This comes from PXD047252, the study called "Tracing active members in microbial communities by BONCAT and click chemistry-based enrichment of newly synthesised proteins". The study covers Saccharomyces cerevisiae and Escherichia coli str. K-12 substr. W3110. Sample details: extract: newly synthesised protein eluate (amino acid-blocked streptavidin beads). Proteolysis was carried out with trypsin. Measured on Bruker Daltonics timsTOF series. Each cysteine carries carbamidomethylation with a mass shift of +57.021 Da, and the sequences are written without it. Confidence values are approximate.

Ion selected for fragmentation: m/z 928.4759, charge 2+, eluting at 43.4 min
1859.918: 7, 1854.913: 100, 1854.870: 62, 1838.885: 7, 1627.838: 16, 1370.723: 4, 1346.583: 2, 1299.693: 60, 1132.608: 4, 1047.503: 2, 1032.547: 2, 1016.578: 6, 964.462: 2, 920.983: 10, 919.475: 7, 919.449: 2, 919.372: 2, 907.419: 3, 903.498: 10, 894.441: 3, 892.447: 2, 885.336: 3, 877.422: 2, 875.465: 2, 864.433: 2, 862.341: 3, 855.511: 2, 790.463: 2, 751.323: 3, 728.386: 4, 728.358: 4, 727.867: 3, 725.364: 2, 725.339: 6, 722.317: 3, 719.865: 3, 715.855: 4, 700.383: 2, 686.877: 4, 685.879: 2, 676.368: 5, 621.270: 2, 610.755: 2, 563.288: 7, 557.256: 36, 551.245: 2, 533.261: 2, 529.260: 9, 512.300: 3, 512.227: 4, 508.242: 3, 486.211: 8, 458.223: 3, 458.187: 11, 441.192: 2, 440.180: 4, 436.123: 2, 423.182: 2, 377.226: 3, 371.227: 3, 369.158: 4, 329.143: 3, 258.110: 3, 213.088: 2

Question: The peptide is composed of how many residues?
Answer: Residue count: 18.

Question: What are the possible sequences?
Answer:
* VEAGEAPADINLLGEMVK - 0.99

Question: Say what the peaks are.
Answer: int(EAG) (258.110), int(AGEA) (329.143), y3 (377.226), a5 (458.223), b5 (486.211), a6 (529.260), b6 (557.256), y5 (563.288), y6 (676.368), y13^2 (685.879), b8 (725.339), y8 (903.498), prec-18^2 (919.475), y9 (1016.578), y12 (1299.693), y13 (1370.723), y16 (1627.838)

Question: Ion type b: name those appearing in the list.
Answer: b5, b6 and b8.

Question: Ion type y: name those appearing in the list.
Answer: y3, y5, y6, y8, y9, y12, y13 and y16.